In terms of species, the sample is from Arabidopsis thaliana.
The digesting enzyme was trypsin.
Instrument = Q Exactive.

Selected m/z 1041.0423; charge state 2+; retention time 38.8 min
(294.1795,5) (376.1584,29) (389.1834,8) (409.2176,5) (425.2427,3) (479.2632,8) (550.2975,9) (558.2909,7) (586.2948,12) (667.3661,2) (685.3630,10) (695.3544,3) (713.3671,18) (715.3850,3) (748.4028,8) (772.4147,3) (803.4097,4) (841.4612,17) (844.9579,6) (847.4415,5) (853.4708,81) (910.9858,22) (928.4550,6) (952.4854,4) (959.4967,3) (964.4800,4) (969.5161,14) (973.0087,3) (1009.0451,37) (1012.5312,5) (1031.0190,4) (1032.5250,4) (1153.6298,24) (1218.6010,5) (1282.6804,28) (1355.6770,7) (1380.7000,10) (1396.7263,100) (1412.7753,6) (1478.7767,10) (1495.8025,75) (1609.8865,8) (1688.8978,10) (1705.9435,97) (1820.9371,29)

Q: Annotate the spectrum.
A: {"294.1795": "y2 +FK", "479.2632": "y4 +GQ", "550.2975": "y5 +A", "713.3671": "y6 +Y", "841.4612": "y7 +K", "969.5161": "y8 +Q", "1153.6298": "y10 +LA", "1282.6804": "y11 +E", "1396.7263": "y12 +N", "1495.8025": "y13 +V", "748.4028": "y13^2", "1705.9435": "y15 +PI", "853.4708": "y15^2", "1820.9371": "y16 +D", "910.9858": "y16^2", "376.1584": "b3 +M(+15.99)ID", "586.2948": "b5 +PI", "685.3630": "b6 +V", "928.4550": "b8 +NE", "952.4854": "y8-NH3", "1478.7767": "y13-NH3", "1688.8978": "y15-NH3", "844.9579": "y15-NH3^2", "959.4967": "b17-NH3^2", "1009.0451": "prec-CH4SO^2", "1032.5250": "prec-NH3^2", "425.2427": "internal DPIV"}

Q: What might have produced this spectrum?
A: M(+15.99)IDPIVNELAQKYAGQFK
Probability: 99%

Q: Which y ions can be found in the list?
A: y2, y4, y5, y6, y7, y8, y10, y11, y12, y13, y15 and y16.